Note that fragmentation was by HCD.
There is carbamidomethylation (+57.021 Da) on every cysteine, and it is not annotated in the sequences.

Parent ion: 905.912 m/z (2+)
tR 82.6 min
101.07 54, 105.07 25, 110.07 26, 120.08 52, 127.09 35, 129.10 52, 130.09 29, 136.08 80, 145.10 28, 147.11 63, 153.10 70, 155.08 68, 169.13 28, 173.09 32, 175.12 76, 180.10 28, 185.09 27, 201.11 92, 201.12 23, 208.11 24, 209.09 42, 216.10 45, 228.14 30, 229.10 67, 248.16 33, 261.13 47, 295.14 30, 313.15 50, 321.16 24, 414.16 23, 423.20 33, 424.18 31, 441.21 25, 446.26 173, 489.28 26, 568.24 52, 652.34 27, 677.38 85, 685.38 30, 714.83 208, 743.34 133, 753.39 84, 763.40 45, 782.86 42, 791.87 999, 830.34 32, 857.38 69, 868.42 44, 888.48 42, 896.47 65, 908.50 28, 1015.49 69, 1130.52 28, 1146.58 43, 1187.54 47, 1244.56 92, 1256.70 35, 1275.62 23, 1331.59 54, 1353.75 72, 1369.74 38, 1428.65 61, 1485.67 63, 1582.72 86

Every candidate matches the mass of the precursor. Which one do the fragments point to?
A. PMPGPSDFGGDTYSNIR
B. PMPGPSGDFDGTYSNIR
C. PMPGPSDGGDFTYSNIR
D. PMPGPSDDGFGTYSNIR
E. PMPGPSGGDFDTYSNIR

E, peptide PMPGPSGGDFDTYSNIR. Match counts for b and y ions: 15 for A, 15 for B, 15 for C, 14 for D and 18 for E.

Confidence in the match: 99%
Fragment annotation: immonium F (120.08); int PG-CO (127.09); immonium Y (136.08); int PG (155.08); y1 (175.12); int PS (185.09); a2 (201.11); int NI (228.14); b2 (229.10); int PSGGD (414.16); y4 (489.28); y5 (652.34); y13++ (714.83); y14++ (743.34); y6 (753.39); y15-H2O++ (782.86); y15++ (791.87); y16++ (857.38); y7 (868.42); y8 (1015.49); y9 (1130.52); y10 (1187.54); y11 (1244.56); y12 (1331.59); y13 (1428.65); y14 (1485.67); y15 (1582.72)